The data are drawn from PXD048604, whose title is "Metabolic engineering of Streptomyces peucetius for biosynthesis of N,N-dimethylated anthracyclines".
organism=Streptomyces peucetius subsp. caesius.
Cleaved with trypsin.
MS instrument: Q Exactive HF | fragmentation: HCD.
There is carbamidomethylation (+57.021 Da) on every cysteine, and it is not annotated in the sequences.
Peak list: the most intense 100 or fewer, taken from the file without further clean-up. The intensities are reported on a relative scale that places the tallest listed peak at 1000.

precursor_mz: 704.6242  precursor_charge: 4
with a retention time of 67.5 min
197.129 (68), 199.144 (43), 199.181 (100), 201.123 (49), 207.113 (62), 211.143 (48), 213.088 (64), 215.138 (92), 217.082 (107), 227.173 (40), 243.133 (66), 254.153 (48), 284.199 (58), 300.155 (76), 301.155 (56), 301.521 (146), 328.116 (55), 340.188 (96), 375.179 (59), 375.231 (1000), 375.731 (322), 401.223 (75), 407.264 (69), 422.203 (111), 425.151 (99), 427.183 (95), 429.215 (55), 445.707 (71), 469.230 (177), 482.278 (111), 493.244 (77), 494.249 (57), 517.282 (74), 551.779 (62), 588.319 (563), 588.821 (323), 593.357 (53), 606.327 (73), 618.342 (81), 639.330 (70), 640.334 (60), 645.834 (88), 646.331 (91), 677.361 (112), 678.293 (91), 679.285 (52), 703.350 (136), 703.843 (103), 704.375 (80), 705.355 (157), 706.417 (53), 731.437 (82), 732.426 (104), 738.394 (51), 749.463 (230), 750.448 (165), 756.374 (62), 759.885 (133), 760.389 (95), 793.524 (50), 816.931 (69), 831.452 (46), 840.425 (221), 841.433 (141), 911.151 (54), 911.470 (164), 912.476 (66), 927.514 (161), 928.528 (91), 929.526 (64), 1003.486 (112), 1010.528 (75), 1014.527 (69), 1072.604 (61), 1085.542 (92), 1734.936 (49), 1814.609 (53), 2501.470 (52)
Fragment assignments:
* 211.143 = internal PL
* 213.088 = internal DP
* 215.138 = a2
* 243.133 = b2
* 284.199 = internal AVL
* 300.155 = b3
* 328.116 = internal DDP
* 340.188 = internal PLE
* 375.231 = y6++
* 375.731 = y6++ M+1
* 427.183 = internal DPDV
* 429.215 = b4-H2O
* 469.230 = y12+++
* 482.278 = y8++
* 588.319 = y10++
* 588.821 = y10++ M+1
* 645.834 = y11++
* 646.331 = y11++ M+1
* 677.361 = y18+++
* 732.426 = y6-NH3
* 749.463 = y6
* 759.885 = y13++
* 760.389 = y13++ M+1
* 1014.527 = b9
* 1085.542 = b10
Putative peptide: ELGFPLEEVAVLLDDPDVDPRAHLR
Assignment confidence: highly likely, 90%
Elemental formula: C126H199N33O40
Theoretical neutral mass: 2814.4552 Da
Precursor mass error: +4.4 ppm
Backbone bonds with an ion: 11 of 24
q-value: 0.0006
Measured neutral mass: 2814.468 Da
Order taken from the database: E1-L2, F4-E7, E8-V9, V11-L12, P16-D17, V18-D19, P20-R25
Probably mixed in: M[Oxidation]NYLASPPLVVAYALAGSMK [z=3] - b3 425.151, y5 493.244, y6 606.327, y8 840.425, y9 911.470, b9 1003.486, y10 1010.528